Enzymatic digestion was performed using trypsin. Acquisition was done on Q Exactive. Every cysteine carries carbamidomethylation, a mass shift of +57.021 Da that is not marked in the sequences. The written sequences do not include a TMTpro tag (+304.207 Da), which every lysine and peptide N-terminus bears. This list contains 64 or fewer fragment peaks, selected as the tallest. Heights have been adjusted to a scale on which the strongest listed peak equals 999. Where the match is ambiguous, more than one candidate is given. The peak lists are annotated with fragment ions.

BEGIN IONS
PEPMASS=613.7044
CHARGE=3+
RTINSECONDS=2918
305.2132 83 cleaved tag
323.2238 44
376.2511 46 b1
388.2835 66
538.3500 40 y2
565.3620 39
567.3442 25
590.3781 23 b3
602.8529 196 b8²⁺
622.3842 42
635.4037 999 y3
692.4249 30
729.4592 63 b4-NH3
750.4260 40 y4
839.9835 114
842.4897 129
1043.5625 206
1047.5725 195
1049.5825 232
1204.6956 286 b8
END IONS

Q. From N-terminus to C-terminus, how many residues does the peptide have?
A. It has 11 residues.

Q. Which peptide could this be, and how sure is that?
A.
* ATIRPVFDPSK (99%)